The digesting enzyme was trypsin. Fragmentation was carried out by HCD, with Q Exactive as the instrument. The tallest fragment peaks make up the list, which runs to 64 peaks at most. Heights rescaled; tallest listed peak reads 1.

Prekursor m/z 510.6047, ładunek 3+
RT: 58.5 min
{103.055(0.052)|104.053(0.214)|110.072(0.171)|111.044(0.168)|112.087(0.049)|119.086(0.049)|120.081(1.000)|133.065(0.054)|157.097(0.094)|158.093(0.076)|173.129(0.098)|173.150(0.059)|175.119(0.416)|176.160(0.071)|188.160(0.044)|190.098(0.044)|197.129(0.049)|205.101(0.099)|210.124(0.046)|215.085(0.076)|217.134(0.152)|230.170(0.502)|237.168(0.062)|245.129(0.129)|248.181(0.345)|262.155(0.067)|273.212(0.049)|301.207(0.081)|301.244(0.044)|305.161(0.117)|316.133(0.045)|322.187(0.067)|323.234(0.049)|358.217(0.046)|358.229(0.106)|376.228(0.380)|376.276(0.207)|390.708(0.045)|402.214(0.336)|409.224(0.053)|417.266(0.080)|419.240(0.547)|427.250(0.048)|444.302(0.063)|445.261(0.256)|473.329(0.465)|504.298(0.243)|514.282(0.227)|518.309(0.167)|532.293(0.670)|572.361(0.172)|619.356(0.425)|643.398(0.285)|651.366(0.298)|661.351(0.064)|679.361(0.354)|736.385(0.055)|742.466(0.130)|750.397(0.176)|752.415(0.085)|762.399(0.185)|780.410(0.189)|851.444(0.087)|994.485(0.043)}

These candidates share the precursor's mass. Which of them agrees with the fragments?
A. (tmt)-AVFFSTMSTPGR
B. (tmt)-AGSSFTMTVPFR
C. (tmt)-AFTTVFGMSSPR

Result: B, (tmt)-AGSSFTMTVPFR. Count the b and y ions that match: 2 for A, 14 for B and 2 for C.

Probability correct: 99%
Matched peaks:
- 120.081: imm F
- 532.293: b4
- 419.240: y3
- 230.170: tag ion
- 619.356: y5
- 175.119: y1
- 679.361: b5
- 402.214: y3-17
- 651.366: a5
- 445.261: b3
- 504.298: a4
- 514.282: b4-18
- 104.053: imm M
- 780.410: b6
- 762.399: b6-18
- 750.397: y6
- 518.309: y4
- 217.134: int(PF-28)
- 245.129: int(PF)
- 305.161: y2-17
- 358.229: b2
- 851.444: y7
- 752.415: a6
- 301.207: b1
- 417.266: a3
- 158.093: y1-17
- 322.187: y2
- 661.351: b5-18
- 197.129: int(VP)
- 112.087: imm R-17
- 273.212: a1
- 427.250: b3-18
- 210.124: y3(2+)
- 994.485: b8-18